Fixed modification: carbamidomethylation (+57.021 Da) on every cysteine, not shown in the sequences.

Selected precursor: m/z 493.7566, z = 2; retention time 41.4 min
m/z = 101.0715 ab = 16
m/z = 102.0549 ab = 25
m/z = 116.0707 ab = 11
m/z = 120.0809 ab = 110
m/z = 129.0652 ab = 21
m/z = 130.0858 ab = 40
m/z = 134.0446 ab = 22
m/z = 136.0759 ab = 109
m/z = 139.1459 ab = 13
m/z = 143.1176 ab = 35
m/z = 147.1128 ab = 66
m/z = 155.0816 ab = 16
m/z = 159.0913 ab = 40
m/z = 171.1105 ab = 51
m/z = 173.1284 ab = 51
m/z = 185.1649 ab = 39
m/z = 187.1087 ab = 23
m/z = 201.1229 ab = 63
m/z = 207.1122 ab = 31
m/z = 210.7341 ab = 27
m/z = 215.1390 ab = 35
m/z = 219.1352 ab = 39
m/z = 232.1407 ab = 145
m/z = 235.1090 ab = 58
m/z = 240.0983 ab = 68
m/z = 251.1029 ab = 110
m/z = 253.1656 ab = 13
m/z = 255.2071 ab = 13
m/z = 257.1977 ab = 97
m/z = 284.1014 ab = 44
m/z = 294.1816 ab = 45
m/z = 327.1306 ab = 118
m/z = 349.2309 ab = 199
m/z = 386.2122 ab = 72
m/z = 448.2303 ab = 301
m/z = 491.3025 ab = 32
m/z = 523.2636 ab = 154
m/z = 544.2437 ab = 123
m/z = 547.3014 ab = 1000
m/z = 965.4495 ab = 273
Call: [Gln->pyro-Glu]-QQSIVSWR (likely, 80%)
Fragment annotation: 101.0715 = imm(Q); 159.0913 = imm(W); 173.1284 = internal-SI-CO; 187.1087 = internal-VS; 201.1229 = internal-SI; 240.0983 = b2; 327.1306 = b3; 448.2303 = y3; 547.3014 = y4

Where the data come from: Sample origin: Chlamydomonas reinhardtii. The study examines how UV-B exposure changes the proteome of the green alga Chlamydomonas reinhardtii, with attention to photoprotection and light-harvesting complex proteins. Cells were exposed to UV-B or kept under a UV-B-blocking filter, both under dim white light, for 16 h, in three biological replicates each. Cells disrupted with glass beads; membrane-enriched pellet solubilized in SDS/Laemmli, stacked in NuPAGE gel, in-gel trypsin digestion; nanoLC-MS/MS on a C18 column with 120-min gradient, Q Exactive HF, label-free. Digestion: trypsin. The instrument in this experiment was Q Exactive HF.